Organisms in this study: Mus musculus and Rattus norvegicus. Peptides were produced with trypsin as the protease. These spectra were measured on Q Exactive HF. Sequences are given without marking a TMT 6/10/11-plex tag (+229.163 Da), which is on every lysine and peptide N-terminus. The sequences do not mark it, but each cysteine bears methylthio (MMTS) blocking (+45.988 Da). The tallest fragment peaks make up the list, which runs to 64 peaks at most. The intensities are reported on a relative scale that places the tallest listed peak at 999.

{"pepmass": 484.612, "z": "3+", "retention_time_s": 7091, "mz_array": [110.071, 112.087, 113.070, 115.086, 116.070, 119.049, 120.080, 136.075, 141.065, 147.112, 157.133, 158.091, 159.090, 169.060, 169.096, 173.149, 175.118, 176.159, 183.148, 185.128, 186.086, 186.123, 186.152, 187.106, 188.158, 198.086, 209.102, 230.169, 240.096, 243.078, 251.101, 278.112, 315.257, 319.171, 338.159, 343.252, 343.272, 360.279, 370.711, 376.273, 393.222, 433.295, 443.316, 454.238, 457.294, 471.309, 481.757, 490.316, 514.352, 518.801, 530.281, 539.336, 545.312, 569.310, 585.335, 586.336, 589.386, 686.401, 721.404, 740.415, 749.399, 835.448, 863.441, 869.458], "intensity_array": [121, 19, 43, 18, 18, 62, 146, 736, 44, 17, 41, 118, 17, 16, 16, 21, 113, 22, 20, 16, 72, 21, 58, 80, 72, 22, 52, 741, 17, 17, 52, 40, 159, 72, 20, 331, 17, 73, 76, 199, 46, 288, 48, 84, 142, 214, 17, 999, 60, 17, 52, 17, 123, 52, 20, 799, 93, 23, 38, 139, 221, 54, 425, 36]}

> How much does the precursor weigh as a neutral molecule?
Multiplying (m/z − 1.00728) by 3 gives a neutral mass of 1450.814 Da.

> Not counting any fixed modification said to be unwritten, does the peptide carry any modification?
None to report.

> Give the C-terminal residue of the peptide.
That is lysine (K).

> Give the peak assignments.
m/z 136.075: imm(Y)
m/z 230.169: whole tag
m/z 278.112: internal YN
m/z 315.257: a(1)
m/z 343.252: b(1)
m/z 376.273: y(1)
m/z 433.295: y(2)
m/z 443.316: a(2)
m/z 471.309: b(2)
m/z 490.316: y(3)
m/z 569.310: b(3)-NH3
m/z 586.336: b(3)
m/z 589.386: y(4)
m/z 686.401: y(5)-NH3
m/z 721.404: a(4)
m/z 749.399: b(4)
m/z 835.448: a(5)
m/z 863.441: b(5)

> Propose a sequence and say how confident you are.
  LQDYNVGGK, probability 99%

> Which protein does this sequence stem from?
Large proline-rich protein BAG6 (Bag6, Q6MG49, Rattus norvegicus), residues 72 to 80 (other genes whose proteins hold it: 1).

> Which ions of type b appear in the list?
b1, b2, b3, b4 and b5.

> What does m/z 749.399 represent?
The signal at m/z 749.399 is annotated b(4): the first 4 residues (LQDY), charge 1+.